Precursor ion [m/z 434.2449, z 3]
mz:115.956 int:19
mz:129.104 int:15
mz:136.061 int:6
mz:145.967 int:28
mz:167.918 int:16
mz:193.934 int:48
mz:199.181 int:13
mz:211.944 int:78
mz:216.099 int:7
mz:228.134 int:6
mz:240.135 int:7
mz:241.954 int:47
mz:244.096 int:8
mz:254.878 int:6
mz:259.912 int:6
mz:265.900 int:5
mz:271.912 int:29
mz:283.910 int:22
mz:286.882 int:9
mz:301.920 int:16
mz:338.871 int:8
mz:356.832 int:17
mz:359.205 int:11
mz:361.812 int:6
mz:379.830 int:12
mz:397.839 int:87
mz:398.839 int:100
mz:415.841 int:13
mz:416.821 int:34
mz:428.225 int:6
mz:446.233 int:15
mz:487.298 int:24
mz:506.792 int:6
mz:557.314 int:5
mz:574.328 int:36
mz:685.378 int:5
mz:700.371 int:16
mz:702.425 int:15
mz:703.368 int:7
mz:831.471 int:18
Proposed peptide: LLNEEKSPSRK (90%)
Elemental formula: C55H97N17O19; Precursor error: -1.4 ppm; Cleavages seen: 4 of 10; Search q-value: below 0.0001; Protein match: Isocitrate dehydrogenase [NADP] (icd, P50216); Residues: 636-646; Taxon: Corynebacterium glutamicum; Precursor neutral mass: 1299.713 Da; Order taken from the database: L1-E4, P8-K11
Peak identities:
mz:115.956 int:19 <unknown>
mz:129.104 int:15 <y1-H2O>
mz:136.061 int:6 <unknown>
mz:145.967 int:28 <unknown>
mz:167.918 int:16 <unknown>
mz:193.934 int:48 <unknown>
mz:199.181 int:13 <a2>
mz:211.944 int:78 <unknown>
mz:216.099 int:7 <unknown>
mz:228.134 int:6 <unknown>
mz:240.135 int:7 <unknown>
mz:241.954 int:47 <unknown>
mz:244.096 int:8 <unknown>
mz:254.878 int:6 <unknown>
mz:259.912 int:6 <unknown>
mz:265.900 int:5 <unknown>
mz:271.912 int:29 <unknown>
mz:283.910 int:22 <unknown>
mz:286.882 int:9 <unknown>
mz:301.920 int:16 <unknown>
mz:338.871 int:8 <unknown>
mz:356.832 int:17 <unknown>
mz:359.205 int:11 <unknown>
mz:361.812 int:6 <unknown>
mz:379.830 int:12 <unknown>
mz:397.839 int:87 <unknown>
mz:398.839 int:100 <unknown>
mz:415.841 int:13 <unknown>
mz:416.821 int:34 <unknown>
mz:428.225 int:6 <unknown>
mz:446.233 int:15 <unknown>
mz:487.298 int:24 <y4>
mz:506.792 int:6 <unknown>
mz:557.314 int:5 <y5-NH3>
mz:574.328 int:36 <y5>
mz:685.378 int:5 <unknown>
mz:700.371 int:16 <unknown>
mz:702.425 int:15 <y6>
mz:703.368 int:7 <unknown>
mz:831.471 int:18 <y7>

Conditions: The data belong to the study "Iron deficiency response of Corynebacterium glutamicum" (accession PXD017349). Organism: Corynebacterium glutamicum ATCC 13032. Conditions of this sample: strain: ATCC 13032; genotype: wild type; material: cells; medium: glucose minimal medium; time: late exponential phase; treatment: regular iron; dose: 36 µM iron. The protein sample was treated with trypsin for digestion. Analysis was carried out on TripleTOF 6600.